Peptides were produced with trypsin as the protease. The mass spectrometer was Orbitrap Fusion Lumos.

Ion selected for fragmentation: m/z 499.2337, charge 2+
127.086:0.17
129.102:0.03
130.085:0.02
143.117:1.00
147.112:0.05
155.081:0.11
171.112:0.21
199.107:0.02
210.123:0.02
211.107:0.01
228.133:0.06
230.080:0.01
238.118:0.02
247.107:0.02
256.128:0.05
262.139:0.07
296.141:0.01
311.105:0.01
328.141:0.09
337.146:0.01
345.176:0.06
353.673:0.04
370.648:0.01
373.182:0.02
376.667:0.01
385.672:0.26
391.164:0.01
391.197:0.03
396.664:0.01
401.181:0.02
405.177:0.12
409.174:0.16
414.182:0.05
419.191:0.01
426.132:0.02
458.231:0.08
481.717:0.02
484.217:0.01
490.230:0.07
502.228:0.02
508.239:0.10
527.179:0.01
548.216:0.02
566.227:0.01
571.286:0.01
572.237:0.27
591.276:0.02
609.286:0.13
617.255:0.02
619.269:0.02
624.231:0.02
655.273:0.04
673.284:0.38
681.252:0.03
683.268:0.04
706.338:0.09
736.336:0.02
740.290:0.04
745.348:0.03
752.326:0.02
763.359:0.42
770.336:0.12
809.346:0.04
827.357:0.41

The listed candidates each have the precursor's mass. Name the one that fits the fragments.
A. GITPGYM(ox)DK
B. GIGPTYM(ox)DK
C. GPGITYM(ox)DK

B
Count of matched b and y ions: 8 for A, 13 for B and 8 for C.

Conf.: 99%
Peak annotations: int GP-CO 127.086, y1-H2O 129.102, y1-NH3 130.085, a2 143.117, y1 147.112, int GP 155.081, b2 171.112, int PT 199.107, b3-H2O 210.123, b3 228.133, int GPT-H2O 238.118, int GPT 256.128, y2 262.139, int YM(ox) 311.105, y5-H2O(2+) 328.141, y5(2+) 337.146, y3-CH4SO 345.176, y6-CH4SO(2+) 353.673, y6-H2O(2+) 376.667, y6(2+) 385.672, y3-H2O 391.164, y7-H2O(2+) 405.177, y3 409.174, y7(2+) 414.182, int GPTY 419.191, int YM(ox)D 426.132, precursor-H2O(2+) 490.230, y4-CH4SO 508.239, int TYM(ox)D 527.179, b6-H2O 571.286, y4 572.237, y5-CH4SO 609.286, int PTYM(ox)D 624.231, y5-H2O 655.273, y5 673.284, y6-CH4SO 706.338, b7 736.336, y6-H2O 752.326, y7-CH4SO 763.359, y6 770.336, y7-H2O 809.346, y7 827.357